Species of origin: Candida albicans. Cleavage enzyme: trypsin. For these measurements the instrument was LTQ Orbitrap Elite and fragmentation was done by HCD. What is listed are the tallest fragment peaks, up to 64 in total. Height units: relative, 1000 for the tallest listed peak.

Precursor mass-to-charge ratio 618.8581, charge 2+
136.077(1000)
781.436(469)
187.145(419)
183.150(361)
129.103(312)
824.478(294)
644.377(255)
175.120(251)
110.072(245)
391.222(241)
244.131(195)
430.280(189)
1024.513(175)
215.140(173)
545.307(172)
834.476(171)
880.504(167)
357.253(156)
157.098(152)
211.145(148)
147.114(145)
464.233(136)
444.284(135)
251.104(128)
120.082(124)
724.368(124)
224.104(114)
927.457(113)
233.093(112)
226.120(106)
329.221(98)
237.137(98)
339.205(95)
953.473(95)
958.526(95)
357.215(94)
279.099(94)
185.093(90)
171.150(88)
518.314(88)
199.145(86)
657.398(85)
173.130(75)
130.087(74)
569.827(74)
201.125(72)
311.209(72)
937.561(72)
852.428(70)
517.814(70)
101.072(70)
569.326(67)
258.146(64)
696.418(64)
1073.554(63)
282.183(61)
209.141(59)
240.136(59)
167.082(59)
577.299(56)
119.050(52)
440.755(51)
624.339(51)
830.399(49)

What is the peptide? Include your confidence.
VGSLVHVDAALR
Match confidence: 99%

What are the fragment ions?
175.120 (y1), 430.280 (y4), 545.307 (y5), 644.377 (y6), 781.436 (y7), 391.222 (y7++), 880.504 (y8), 440.755 (y8++), 569.326 (y11++), 157.098 (b2), 244.131 (b3), 357.215 (b4), 226.120 (b3-H2O), 339.205 (b4-H2O), 129.103 (a2), 329.221 (a4), 240.136 (int. GSL-H2O), 258.146 (int. GSL), 110.072 (H immonium), 569.827 (y11++ iso1)
Likely interfering peptide: YDDSVNVSPLK (2+, m/z 618.81): 147.114 (y1), 279.099 (b2), 357.253 (y3), 444.284 (y4), 657.398 (y6), 958.526 (y9), 1073.554 (y10)